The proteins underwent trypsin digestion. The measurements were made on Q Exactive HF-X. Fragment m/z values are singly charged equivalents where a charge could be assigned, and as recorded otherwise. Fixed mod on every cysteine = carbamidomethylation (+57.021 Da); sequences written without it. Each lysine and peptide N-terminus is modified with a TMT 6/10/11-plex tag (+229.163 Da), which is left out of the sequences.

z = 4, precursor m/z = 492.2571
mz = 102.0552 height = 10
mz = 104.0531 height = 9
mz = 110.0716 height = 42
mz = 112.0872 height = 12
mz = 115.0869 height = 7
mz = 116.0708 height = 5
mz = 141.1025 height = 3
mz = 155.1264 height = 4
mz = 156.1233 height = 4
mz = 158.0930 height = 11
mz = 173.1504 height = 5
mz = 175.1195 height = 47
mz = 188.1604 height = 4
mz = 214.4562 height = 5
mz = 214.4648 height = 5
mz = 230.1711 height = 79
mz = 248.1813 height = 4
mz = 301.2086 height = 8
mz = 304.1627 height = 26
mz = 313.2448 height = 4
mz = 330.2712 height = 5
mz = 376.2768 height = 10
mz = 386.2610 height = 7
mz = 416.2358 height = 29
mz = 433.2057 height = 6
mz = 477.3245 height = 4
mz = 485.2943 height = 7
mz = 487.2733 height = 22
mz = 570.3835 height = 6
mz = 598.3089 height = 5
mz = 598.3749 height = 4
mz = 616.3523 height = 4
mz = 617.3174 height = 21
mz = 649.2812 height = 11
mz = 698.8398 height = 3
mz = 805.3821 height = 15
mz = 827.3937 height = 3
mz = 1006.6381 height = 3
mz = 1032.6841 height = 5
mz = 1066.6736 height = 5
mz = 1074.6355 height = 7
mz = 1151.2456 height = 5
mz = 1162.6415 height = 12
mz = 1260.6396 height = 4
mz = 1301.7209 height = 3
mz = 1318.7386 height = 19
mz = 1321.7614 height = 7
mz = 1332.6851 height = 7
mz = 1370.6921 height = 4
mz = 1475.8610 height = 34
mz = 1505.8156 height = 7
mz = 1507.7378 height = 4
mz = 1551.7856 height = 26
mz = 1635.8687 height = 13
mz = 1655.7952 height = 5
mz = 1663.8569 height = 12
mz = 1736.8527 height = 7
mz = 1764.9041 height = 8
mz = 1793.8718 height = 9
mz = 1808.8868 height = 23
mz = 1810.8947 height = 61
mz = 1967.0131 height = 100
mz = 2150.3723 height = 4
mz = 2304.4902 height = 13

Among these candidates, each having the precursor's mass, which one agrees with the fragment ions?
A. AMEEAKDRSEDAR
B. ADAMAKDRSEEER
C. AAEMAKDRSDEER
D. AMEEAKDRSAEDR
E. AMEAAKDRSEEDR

It's B: ADAMAKDRSEEER. Matched ions (b and y): 2 for A, 8 for B, 4 for C, 2 for D and 2 for E.

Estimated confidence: 0.99
Fragment annotation: 102.0552 -> immonium E, 104.0531 -> immonium M, 112.0872 -> immonium R-NH3, 158.0930 -> y1-NH3, 175.1195 -> y1, 230.1711 -> tag ion, 301.2086 -> b1, 304.1627 -> y2, 416.2358 -> b2, 433.2057 -> y3, 487.2733 -> b3, 649.2812 -> y5, 805.3821 -> y6, 1260.6396 -> y8-NH3